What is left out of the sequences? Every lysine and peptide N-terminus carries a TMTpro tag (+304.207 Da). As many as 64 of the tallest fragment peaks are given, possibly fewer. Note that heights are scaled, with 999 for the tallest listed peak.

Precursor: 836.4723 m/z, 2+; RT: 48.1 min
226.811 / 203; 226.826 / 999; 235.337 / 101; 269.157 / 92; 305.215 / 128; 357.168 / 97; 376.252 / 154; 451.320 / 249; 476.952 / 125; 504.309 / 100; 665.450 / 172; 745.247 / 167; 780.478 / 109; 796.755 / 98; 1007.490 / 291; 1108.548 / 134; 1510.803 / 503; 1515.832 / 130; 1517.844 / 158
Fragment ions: 451.320 y1+ +K; 665.450 y3+ +TL; 780.478 y4+ +D; 376.252 b1+ +A; 504.309 b3+ +GA; 1007.490 b8+; 1108.548 b9+ +T; 305.215 whole tag
Best match: AGASATEDTLK, firm
PTMs: only the fixed ones
Elemental formula: C59[13C]14H124N14[15N]4O25
Monoisotopic mass: 1670.9336 Da
Mass error: -2.1 ppm
Backbone bonds with an ion: 6 of 10
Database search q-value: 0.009
Measured neutral mass: 1670.930 Da
Order not shown by the fragments: G2-A3, S4-E7

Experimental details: The sample is from Bdellovibrio bacteriovorus HD100. The sample: strain: HD100 and K-12 MG1655; material: cell pellet; genotype: wild type; medium: Ca/HEPES buffer. The proteins had been digested by trypsin. Measurements were performed with Orbitrap Fusion Lumos as the instrument.